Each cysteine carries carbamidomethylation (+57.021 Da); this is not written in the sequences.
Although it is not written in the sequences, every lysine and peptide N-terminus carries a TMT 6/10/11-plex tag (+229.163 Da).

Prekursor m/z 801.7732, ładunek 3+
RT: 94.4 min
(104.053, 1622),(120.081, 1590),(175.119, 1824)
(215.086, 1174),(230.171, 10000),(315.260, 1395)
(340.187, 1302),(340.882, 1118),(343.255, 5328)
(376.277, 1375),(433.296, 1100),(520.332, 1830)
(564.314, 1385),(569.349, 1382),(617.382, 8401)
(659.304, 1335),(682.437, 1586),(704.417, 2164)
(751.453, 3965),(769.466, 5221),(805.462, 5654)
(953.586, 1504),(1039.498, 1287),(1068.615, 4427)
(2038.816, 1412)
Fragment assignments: 376.277 [y1], 433.296 [y2], 520.332 [y3], 617.382 [y4], 704.417 [y5], 805.462 [y6], 343.255 [b1], 569.349 [b3], 682.437 [b4], 769.466 [b5], 953.586 [b7], 1068.615 [b8], 751.453 [b5-18], 315.260 [a1], 340.187 [internal PEI], 104.053 [Imm-M], 230.171 [tag ion]
Sequences that fit:
* IPEISIADMTAQVTSPSGK [very high, 99%]
Mass error: -6.4 ppm
Share of listed intensity explained: 84%
Cleavages seen: 12 of 18
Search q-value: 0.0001
Protein: Filamin-A isoform X1 (flna, A0A8M3AYA1)
Protein positions: 2072-2090
Measured neutral mass: 2402.298 Da

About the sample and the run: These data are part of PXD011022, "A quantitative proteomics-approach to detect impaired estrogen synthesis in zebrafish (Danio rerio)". Source organism: Danio rerio. Proteins were cut into peptides with trypsin. These spectra were measured on Q Exactive.